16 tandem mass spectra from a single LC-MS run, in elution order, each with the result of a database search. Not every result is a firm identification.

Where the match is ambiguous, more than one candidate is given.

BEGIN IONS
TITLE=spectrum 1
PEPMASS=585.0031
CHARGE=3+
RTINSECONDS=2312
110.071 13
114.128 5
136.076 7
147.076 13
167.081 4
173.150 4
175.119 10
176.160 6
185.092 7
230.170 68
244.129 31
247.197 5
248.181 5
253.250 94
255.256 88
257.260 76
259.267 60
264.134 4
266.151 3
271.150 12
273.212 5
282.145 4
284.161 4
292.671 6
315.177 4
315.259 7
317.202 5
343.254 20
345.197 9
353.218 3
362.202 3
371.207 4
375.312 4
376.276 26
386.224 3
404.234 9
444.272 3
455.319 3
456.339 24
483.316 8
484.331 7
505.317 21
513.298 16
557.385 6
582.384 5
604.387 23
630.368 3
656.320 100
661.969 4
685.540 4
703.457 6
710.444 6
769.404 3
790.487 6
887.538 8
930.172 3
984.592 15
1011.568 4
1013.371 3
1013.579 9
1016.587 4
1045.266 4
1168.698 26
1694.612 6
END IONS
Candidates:
1. (+229.16)-SSHDIPPSVVEK(+229.16) (0.99)
Modifications: a TMT 6/10/11-plex tag on the N-terminus and a TMT 6/10/11-plex tag on K12; Intensity explained: 37%; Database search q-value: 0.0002; Taxon: Pisum sativum
Marked peaks:
656.320	b4
230.170	whole tag
376.276	y1
604.387	y3
505.317	y2
513.298	a3
984.592	y7
110.071	immonium H
271.150	b3++
404.234	b2
887.538	y6
790.487	y5
703.457	y4
317.202	b1
264.134	internal PPS-H2O
284.161	internal PSV
282.145	internal PPS
266.151	internal PSV-H2O
769.404	b5
386.224	b2-H2O
444.272	y6++

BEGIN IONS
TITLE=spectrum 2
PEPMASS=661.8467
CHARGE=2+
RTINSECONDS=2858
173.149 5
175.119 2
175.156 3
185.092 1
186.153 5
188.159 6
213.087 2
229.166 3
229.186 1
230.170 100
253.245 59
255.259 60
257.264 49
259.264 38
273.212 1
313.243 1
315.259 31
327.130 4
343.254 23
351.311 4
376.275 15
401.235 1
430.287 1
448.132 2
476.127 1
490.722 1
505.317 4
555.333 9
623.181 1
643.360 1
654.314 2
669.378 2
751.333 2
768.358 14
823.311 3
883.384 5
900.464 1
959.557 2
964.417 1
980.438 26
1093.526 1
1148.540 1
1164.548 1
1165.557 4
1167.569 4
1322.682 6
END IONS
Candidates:
1. [+229.1629]-LPDNC[+45.9877]EK[+229.1629] (0.90)
Marked peaks:
230.170	whole tag
315.259	a1
980.438	y6
343.254	b1
376.275	y1
768.358	y4
555.333	b3
1322.682	precursor
883.384	y5
505.317	y2
327.130	internal PDN
751.333	y4-NH3
654.314	y3
669.378	b4
476.127	internal PDNC[+45.9877]
490.722	y6++

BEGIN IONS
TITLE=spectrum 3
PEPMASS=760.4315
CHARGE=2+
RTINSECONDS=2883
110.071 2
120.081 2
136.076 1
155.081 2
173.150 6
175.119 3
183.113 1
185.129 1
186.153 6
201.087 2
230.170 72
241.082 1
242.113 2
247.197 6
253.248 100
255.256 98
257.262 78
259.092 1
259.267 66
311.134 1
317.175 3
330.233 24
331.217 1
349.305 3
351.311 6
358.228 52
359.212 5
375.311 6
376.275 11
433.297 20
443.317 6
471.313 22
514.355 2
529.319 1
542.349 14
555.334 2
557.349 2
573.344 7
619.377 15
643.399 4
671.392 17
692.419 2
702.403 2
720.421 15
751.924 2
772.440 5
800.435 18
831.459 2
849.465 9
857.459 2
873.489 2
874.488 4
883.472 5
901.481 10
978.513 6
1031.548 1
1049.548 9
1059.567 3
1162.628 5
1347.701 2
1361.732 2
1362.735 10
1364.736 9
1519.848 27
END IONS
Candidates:
1. (+229.16)-QLAEETWGK(+229.16) (0.99)
Modifications: a TMT 6/10/11-plex tag on the N-terminus and a TMT 6/10/11-plex tag on K9; Intensity explained: 45%; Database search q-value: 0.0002; Taxon: Pisum sativum
Marked peaks:
230.170	whole tag
358.228	b1
1519.848	precursor
330.233	a1
471.313	b2
433.297	y2
800.435	b5
671.392	b4
720.421	y4
619.377	y3
542.349	b3
376.275	y1
901.481	b6
1049.548	y7
849.465	y5
978.513	y6
443.317	a2
772.440	a5
883.472	b6-H2O
1162.628	y8
643.399	a4
514.355	a3
831.459	y5-H2O
873.489	a6

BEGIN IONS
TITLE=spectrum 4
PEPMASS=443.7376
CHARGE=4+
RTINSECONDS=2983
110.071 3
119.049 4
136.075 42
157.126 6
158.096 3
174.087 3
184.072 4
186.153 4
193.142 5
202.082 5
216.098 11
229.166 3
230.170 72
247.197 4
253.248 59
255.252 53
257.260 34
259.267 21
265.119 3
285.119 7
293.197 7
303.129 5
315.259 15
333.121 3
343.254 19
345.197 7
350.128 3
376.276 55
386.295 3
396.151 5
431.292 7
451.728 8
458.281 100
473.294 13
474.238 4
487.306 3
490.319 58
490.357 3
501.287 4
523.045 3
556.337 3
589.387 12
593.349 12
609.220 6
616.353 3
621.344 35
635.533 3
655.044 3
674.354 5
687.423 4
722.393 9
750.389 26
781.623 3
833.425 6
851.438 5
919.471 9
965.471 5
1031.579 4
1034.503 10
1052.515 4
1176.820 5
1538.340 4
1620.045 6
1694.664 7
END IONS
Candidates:
1. (+229.16)-IDYETNSMVNK(+229.16) (0.99)
Modifications: a TMT 6/10/11-plex tag on the N-terminus and a TMT 6/10/11-plex tag on K11; Intensity explained: 62%; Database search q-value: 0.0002; Taxon: Pisum sativum
Marked peaks:
458.281	b2
230.170	whole tag
490.319	y2
376.276	y1
136.075	immonium Y
621.344	b3
750.389	b4
343.254	b1
315.259	a1
473.294	y2-NH3
589.387	y3
593.349	a3
216.098	internal TN
1034.503	b7-H2O
722.393	a4
285.119	internal TNS-H2O
833.425	b5-H2O
202.082	internal NS
965.471	b6
303.129	internal TNS
851.438	b5
1052.515	b7
184.072	internal NS-H2O
333.121	internal NSM
174.087	internal NS-CO

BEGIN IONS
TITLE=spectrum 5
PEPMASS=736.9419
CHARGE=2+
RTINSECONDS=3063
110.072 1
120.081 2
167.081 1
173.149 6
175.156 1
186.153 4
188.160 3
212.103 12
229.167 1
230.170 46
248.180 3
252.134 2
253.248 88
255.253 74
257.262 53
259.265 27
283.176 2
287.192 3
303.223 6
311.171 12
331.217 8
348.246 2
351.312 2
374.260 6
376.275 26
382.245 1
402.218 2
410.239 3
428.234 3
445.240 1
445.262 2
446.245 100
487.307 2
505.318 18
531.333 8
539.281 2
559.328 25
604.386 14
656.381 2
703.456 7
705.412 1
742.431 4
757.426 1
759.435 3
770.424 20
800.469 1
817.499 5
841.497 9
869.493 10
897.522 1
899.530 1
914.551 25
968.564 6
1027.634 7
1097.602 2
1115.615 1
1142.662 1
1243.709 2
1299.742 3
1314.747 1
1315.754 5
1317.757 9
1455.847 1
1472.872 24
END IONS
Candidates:
1. (+229.16)-TDLPNVVEK(+229.16) (0.99)
Modifications: a TMT 6/10/11-plex tag on the N-terminus and a TMT 6/10/11-plex tag on K9; Intensity explained: 56%; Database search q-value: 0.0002
Marked peaks:
446.245	b2
230.170	whole tag
376.275	y1
914.551	y6
559.328	b3
1472.872	precursor
770.424	b5
505.318	y2
604.386	y3
212.103	internal PN
311.171	internal PNV
869.493	b6
841.497	a6
531.333	a3
331.217	b1
1027.634	y7
703.456	y4
968.564	b7
303.223	a1
817.499	y5
742.431	a5
428.234	b2-H2O
410.239	internal PNVV
656.381	b4
539.281	internal PNVVE
1097.602	b8
487.307	y2-H2O
897.522	y6-NH3
800.469	y5-NH3
1142.662	y8

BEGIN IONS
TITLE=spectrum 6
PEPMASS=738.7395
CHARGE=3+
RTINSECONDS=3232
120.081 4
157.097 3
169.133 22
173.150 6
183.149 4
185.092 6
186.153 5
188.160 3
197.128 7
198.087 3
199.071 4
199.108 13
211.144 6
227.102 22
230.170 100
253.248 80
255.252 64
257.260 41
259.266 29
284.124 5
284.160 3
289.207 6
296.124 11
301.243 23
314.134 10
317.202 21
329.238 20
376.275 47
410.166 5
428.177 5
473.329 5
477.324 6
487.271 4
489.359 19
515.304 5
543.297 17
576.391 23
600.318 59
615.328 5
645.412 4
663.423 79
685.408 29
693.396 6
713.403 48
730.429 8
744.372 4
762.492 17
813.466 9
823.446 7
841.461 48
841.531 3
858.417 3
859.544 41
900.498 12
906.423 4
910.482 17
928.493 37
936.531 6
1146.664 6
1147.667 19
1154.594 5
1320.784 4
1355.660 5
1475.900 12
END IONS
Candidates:
1. (+229.16)-SPEGLQSPESNPVSSLK(+229.16) (0.99)
Modifications: a TMT 6/10/11-plex tag on the N-terminus and a TMT 6/10/11-plex tag on K17; Intensity explained: 66%; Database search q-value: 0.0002; Taxon: Pisum sativum
Marked peaks:
230.170	whole tag
663.423	y4
600.318	b4
713.403	b5
841.461	b6
376.275	y1
859.544	y6
928.493	b7
685.408	a5
576.391	y3
169.133	internal PV-CO
227.102	internal PE
317.202	b1
489.359	y2
543.297	b3
910.482	b7-H2O
762.492	y5
199.108	internal PE-CO
900.498	a7
296.124	internal SPE-H2O
314.134	internal SPE
813.466	a6
823.446	b6-H2O
197.128	internal PV
185.092	internal SP
289.207	a1
1154.594	b9
1355.660	b11
284.124	internal PEG
428.177	internal PESN
515.304	a3
645.412	y4-H2O
157.097	internal SP-CO
284.160	internal PVS
841.531	y6-H2O

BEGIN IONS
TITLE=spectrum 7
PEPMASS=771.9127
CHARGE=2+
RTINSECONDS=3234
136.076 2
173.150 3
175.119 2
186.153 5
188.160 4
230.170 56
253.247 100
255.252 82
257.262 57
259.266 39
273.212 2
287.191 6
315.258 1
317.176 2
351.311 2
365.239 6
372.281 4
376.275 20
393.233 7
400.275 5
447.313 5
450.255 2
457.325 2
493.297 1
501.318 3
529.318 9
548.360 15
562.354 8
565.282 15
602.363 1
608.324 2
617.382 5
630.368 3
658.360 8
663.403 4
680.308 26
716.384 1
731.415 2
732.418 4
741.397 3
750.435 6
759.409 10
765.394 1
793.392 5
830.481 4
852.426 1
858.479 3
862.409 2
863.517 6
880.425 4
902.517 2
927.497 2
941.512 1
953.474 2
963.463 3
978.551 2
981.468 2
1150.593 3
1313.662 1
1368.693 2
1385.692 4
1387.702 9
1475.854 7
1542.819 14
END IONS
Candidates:
1. (+229.16)-YGDDLSTWK(+229.16) (0.99)
Modifications: a TMT 6/10/11-plex tag on the N-terminus and a TMT 6/10/11-plex tag on K9; Intensity explained: 33%; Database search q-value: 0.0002; Taxon: Pisum sativum
Marked peaks:
230.170	whole tag
680.308	b4
376.275	y1
565.282	b3
1542.819	precursor
562.354	y2
393.233	b1
750.435	y4
863.517	y5
365.239	a1
793.392	b5
663.403	y3
880.425	b6
732.418	y4-H2O
1150.593	y8
963.463	b7-H2O
136.076	immonium Y
978.551	y6
450.255	b2
953.474	a7
981.468	b7
862.409	b6-H2O
765.394	a5
852.426	a6

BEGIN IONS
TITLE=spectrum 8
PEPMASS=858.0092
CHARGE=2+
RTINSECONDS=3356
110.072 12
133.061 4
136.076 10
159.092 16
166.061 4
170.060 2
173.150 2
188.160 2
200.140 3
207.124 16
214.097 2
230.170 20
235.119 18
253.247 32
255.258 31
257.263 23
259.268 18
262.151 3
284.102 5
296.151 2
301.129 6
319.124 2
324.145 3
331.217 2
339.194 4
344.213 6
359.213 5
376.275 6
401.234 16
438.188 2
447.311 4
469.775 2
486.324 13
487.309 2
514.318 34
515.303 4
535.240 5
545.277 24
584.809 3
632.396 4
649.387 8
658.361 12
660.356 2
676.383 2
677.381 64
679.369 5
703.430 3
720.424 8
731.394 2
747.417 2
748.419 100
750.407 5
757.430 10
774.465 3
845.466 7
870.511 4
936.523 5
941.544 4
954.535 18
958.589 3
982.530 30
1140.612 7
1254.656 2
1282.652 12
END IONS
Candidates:
1. (+229.16)-EADIVIAAAGQAK(+229.16) (0.90)
Modifications: a TMT 6/10/11-plex tag on the N-terminus and a TMT 6/10/11-plex tag on K13; Intensity explained: 15%; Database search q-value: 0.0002
Marked peaks:
545.277	b3
230.170	whole tag
658.361	b4
757.430	b5
376.275	y1
359.213	b1
870.511	b6
632.396	y4
447.311	y2
941.544	b7
958.589	y8
703.430	y5
774.465	y6
331.217	a1

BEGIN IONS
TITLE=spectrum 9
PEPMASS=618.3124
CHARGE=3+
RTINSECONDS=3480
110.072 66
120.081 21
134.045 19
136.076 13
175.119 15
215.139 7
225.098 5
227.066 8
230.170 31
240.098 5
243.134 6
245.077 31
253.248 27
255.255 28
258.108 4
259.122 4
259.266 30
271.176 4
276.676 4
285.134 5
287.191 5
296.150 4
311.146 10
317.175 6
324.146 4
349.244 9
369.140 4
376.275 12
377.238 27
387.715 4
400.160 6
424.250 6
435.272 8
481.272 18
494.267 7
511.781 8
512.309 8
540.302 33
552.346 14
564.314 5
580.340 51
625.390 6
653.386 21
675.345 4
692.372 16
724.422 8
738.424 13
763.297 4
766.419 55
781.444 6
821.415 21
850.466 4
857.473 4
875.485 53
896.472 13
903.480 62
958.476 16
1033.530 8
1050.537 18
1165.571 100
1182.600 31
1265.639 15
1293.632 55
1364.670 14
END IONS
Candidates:
1. (+229.16)-GHGVWHFDQALLED (0.99)
Modifications: a TMT 6/10/11-plex tag on the N-terminus; Intensity explained: 59%; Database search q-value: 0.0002; Taxon: Pisum sativum
Marked peaks:
1165.571	b8
110.072	immonium H
903.480	b6
1293.632	b9
766.419	b5
875.485	a6
580.340	b4
245.077	y2-H2O
230.170	whole tag
120.081	immonium F
134.045	y1
481.272	b3
1265.639	a9
1364.670	b10
552.346	a4
738.424	a5
215.139	internal LE-CO
424.250	b2
243.134	internal LE
400.160	internal HFD
285.134	internal HF
287.191	b1
324.146	internal WH
296.150	internal WH-CO

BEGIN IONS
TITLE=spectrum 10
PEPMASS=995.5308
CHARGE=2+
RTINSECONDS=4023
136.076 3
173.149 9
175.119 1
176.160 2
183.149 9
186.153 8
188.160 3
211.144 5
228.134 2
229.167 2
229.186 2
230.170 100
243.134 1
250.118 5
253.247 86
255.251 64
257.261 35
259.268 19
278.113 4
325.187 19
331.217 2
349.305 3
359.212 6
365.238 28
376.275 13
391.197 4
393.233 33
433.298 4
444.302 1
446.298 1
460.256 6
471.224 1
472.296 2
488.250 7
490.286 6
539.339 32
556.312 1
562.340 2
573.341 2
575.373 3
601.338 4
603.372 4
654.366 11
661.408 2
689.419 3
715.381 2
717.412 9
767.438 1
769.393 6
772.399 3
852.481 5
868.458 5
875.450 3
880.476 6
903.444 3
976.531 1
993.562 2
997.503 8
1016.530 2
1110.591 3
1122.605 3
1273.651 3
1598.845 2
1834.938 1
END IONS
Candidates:
1. (+229.16)-YPINYIEVDDYK(+229.16) (0.99)
Modifications: a TMT 6/10/11-plex tag on the N-terminus and a TMT 6/10/11-plex tag on K12; Intensity explained: 51%; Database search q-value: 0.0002; Taxon: Pisum sativum
Marked peaks:
230.170	whole tag
393.233	b1
539.339	y2
365.238	a1
325.187	internal PIN
376.275	y1
654.366	y3
717.412	b4
997.503	y6
488.250	internal PINY
490.286	b2
880.476	b5
769.393	y4
868.458	y5
852.481	a5
601.338	internal PINYI
603.372	b3
391.197	internal INY
1110.591	y7
1122.605	b7
575.373	a3
136.076	immonium Y
689.419	a4
1273.651	y8
993.562	b6
976.531	b6-NH3

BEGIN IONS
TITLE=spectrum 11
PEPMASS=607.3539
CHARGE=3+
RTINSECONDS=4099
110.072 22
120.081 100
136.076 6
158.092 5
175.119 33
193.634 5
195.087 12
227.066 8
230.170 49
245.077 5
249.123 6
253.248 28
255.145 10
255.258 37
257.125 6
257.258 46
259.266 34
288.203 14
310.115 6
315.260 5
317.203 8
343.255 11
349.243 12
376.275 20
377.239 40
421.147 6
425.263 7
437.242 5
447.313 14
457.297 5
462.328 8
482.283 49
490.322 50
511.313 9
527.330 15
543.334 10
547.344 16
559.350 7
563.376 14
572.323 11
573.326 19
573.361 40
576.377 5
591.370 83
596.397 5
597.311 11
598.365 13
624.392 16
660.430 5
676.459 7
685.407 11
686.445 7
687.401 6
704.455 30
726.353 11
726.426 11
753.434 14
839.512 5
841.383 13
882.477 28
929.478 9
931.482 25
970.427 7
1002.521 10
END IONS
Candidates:
1. (+229.16)-SPPIEEVIQAGVVPR (0.90)
Modifications: a TMT 6/10/11-plex tag on the N-terminus; Intensity explained: 19%; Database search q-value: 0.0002; Taxon: Pisum sativum
Marked peaks:
230.170	whole tag
175.119	y1
882.477	b6
624.392	b4
527.330	y5
753.434	b5
598.365	y6
726.426	y7
255.145	y2-NH3
511.313	b3
317.203	b1
839.512	y8
158.092	y1-NH3
596.397	a4

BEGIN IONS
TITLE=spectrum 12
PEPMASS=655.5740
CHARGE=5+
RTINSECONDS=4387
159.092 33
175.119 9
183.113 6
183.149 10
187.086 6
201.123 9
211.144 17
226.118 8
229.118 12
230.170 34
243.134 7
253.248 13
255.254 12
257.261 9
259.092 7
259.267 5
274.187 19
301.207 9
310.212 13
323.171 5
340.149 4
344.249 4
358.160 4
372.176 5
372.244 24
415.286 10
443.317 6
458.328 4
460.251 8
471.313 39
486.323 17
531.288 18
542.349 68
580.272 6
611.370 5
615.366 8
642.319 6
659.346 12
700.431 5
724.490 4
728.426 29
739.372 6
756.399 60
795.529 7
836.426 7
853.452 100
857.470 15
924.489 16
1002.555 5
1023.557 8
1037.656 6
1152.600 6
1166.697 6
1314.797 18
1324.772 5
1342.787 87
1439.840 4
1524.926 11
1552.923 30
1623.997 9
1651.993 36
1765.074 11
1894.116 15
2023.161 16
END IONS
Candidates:
1. (+229.16)-AAVAWEAGK(+229.16)PLVIEEVEVAPPQAGEVR (0.99)
Modifications: a TMT 6/10/11-plex tag on the N-terminus and a TMT 6/10/11-plex tag on K9; Intensity explained: 91%; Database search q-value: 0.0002
Marked peaks:
853.452	y8
1342.787	b9
542.349	b4
756.399	y7
471.313	b3
1651.993	b12
230.170	whole tag
159.092	immonium W
1552.923	b11
728.426	b5
372.244	b2
274.187	y2
531.288	y5
1314.797	a9
211.144	internal PL
486.323	internal AGK(+229.16)
924.489	y9
2023.161	b15
857.470	b6
1894.116	b14
310.212	internal PLV
229.118	internal EV
659.346	y6
1765.074	b13
1524.926	a11
415.286	internal GK(+229.16)
183.149	internal PL-CO
1623.997	a12
175.119	y1
201.123	internal EV-CO
301.207	b1
1023.557	y10
615.366	internal EAGK(+229.16)
460.251	y4
226.118	internal PQ
259.092	internal EE
836.426	y8-NH3
243.134	internal IE
443.317	a3
580.272	internal PPQAGE
642.319	y6-NH3
739.372	y7-NH3
1152.600	y11
323.171	internal PPQ
372.176	internal IEE
700.431	a5
1324.772	b9-H2O
358.160	internal EEV
340.149	internal EEV-H2O
1439.840	b10
344.249	a2

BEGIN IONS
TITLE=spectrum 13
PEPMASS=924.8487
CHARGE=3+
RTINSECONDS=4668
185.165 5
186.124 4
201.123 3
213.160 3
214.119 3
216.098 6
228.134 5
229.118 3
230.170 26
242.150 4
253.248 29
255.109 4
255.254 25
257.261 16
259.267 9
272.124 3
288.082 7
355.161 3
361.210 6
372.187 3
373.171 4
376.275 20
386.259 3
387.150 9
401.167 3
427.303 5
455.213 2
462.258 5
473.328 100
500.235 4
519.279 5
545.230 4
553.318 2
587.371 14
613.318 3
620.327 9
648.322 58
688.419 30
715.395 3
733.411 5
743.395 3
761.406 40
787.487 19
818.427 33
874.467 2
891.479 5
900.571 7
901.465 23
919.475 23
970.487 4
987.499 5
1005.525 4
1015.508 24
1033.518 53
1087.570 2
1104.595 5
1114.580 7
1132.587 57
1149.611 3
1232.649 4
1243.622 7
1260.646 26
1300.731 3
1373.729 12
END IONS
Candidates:
1. (+229.16)-MTGEIGTNVQIVGDDLLVTNPK(+229.16) (0.99)
Modifications: a TMT 6/10/11-plex tag on the N-terminus and a TMT 6/10/11-plex tag on K22; Intensity explained: 84%; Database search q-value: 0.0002; Taxon: Pisum sativum
Marked peaks:
473.328	y2
648.322	b4
1132.587	b9
1033.518	b8
761.406	b5
818.427	b6
688.419	y4
230.170	whole tag
1260.646	b10
1015.508	b8-H2O
919.475	b7
901.465	b7-H2O
376.275	y1
787.487	y5
587.371	y3
1373.729	b11
620.327	a4
387.150	internal VGDD
900.571	y6
1243.622	b10-NH3
288.082	internal GDD
1114.580	b9-H2O
361.210	b1
216.098	internal TN
733.411	a5
891.479	a7
462.258	b2
228.134	internal VQ
519.279	b3
185.165	internal IV-CO
1104.595	a9
186.124	internal NV-CO
1005.525	a8
1232.649	a10
242.150	internal QI
401.167	internal GDDL
743.395	b5-H2O
213.160	internal IV
214.119	internal NV
229.118	internal DL
201.123	internal VT
372.187	internal GTNV
1300.731	y10
272.124	internal VGD

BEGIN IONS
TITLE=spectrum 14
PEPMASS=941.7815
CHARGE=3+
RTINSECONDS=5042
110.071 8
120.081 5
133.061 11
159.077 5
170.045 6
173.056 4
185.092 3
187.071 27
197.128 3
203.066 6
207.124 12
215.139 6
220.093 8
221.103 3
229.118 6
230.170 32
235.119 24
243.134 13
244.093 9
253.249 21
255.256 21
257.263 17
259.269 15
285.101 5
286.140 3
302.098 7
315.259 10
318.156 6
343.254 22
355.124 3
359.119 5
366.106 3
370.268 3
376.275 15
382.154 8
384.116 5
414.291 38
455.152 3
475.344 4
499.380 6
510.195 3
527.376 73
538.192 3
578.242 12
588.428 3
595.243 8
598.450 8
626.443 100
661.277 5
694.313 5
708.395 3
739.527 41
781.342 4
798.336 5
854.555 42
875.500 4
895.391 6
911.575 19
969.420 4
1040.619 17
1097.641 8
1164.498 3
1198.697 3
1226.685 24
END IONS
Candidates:
1. [+229.1629]-C[+45.9877]TDVSSTVDSSLTMVM[+15.9949]GDDLVK[+229.1629] (0.55)
2. [+229.1629]-C[+45.9877]TDVSSTVDSSLTM[+15.9949]VMGDDLVK[+229.1629] (0.30)
Marked peaks for the leading candidate:
230.170	whole tag
376.275	y1
595.243	b3
694.313	b4
781.342	b5
475.344	y2
875.500	y6
969.420	b7
588.428	y3

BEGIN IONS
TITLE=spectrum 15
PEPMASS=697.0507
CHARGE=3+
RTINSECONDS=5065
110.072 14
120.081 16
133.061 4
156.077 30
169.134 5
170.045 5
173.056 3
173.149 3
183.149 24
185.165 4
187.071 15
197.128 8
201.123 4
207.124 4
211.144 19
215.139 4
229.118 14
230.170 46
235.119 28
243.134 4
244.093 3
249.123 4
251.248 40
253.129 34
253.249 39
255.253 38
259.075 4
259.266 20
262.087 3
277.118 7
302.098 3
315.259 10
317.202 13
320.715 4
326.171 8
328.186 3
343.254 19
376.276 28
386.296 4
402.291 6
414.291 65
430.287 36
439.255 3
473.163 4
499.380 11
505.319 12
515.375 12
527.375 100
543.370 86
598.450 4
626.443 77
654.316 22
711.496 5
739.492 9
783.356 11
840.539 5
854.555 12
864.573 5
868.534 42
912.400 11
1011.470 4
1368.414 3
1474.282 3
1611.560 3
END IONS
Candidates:
1. [+229.1629]-SLLPVEPLVEEC[+45.9877]EK[+229.1629] (0.90)
Marked peaks:
543.370	b3
230.170	whole tag
868.534	b6
430.287	b2
376.276	y1
654.316	y3
317.202	b1
515.375	a3
505.319	y2
912.400	y5
783.356	y4
739.492	b5
326.171	internal PVE
402.291	a2
711.496	a5
840.539	a6
1011.470	y6
439.255	internal LPVE

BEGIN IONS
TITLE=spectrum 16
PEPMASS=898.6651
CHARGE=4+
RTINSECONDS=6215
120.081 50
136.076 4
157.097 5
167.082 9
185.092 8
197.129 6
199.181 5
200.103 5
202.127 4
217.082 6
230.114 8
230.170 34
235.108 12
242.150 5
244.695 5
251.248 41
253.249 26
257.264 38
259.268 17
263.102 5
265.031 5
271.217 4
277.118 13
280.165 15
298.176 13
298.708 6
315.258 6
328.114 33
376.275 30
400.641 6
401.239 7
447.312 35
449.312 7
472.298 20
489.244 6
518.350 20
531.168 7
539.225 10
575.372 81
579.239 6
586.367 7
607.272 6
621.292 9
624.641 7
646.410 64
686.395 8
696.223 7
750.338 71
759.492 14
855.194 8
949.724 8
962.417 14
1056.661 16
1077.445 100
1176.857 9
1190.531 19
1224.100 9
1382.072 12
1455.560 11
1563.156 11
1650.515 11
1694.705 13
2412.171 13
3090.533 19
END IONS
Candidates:
1. [+229.1629]-LEC[+45.9877]EPDDIC[+45.9877]DFELQAC[+45.9877]DTQPSLIAGAAK[+229.1629] (0.90)
Taxon: Pisum sativum
Marked peaks:
1077.445	b7
575.372	y4
750.338	b4
646.410	y5
120.081	immonium F
447.312	y2
230.170	whole tag
328.114	internal PDD
376.275	y1
472.298	b2
518.350	y3
1190.531	b8
1056.661	y9
280.165	internal PSL-H2O
962.417	b6
759.492	y6
277.118	internal FE
298.176	internal PSL
235.108	internal DF-CO
621.292	b3
167.082	internal PS-H2O
230.114	internal TQ
185.092	internal PS
217.082	internal DT
315.258	a1
157.097	internal PS-CO
200.103	internal QA
242.150	internal LQ
263.102	internal DF
265.031	internal C[+45.9877]D

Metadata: Taxonomy: Lathyrus oleraceus subsp. oleraceus. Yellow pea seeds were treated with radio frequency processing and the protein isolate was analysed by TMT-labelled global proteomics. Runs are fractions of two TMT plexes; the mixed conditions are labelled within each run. Recorded for this sample: material: seed protein isolate. The proteins were cleaved with trypsin. Tandem mass spectra were obtained on Q Exactive.